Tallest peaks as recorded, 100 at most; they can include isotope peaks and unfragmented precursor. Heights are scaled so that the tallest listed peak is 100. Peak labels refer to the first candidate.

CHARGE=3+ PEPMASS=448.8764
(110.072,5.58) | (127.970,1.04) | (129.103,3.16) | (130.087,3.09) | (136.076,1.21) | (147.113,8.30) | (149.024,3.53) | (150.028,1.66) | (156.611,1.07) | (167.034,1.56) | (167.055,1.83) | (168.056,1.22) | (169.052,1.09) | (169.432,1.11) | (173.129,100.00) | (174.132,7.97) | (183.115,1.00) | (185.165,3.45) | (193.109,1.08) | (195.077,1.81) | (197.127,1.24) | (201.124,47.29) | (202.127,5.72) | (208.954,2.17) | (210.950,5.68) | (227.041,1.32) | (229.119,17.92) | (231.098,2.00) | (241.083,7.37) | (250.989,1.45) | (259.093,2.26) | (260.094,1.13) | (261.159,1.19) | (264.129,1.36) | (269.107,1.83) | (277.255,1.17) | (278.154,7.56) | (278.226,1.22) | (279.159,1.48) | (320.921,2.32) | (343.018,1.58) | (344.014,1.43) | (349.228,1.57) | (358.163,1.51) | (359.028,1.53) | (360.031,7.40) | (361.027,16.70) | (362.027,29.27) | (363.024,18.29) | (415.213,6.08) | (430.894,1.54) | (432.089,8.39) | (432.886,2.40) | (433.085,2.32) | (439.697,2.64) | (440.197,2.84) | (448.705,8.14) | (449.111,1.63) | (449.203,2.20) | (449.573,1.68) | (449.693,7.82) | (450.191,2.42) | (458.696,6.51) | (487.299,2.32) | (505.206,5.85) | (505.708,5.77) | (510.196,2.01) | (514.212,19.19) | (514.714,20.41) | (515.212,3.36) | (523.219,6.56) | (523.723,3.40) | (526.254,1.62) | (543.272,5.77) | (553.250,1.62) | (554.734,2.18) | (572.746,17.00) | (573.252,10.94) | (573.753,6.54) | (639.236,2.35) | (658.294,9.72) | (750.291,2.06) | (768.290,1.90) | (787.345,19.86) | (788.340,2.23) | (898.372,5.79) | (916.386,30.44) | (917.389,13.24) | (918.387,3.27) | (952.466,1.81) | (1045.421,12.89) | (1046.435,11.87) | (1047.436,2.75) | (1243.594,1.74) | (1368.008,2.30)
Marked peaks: 147.11 -> y1; 278.15 -> y2; 415.21 -> y3; 543.27 -> y4; 658.29 -> y5; 787.35 -> y6; 916.39 -> y7; 458.70 -> y7 2+; 1045.42 -> y8; 523.22 -> y8 2+; 201.12 -> b2; 129.10 -> y1-H2O; 130.09 -> y1-NH3; 898.37 -> y7-H2O; 514.21 -> y8-H2O 2+; 183.12 -> b2-H2O; 173.13 -> a2; 229.12 -> internal VE; 231.10 -> internal EE-CO; 241.08 -> internal EE-H2O; 259.09 -> internal EE; 269.11 -> internal HM; 358.16 -> internal VEE; 510.20 -> internal EDQH; 110.07 -> imm(H); 174.13 -> a2 13C; 202.13 -> b2 13C; 279.16 -> y2 13C; 514.71 -> y8-H2O 2+ 13C; 515.21 -> y8-H2O 2+ 13C2; 523.72 -> y8 2+ 13C; 917.39 -> y7 13C; 918.39 -> y7 13C2
Proposed sequence: SLVEEEDQHMK
Conf.: high, 99%
Other possibilities: none close
Mods: none
Formula: C55H89N15O22S
Theoretical neutral mass: 1343.6027 Da
Cleavages seen: 9 of 10
Precursor neutral mass: 1343.607 Da
Order taken from the database: S1-L2

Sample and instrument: The sample was prepared from Homo sapiens. Precursor fragmentation: HCD.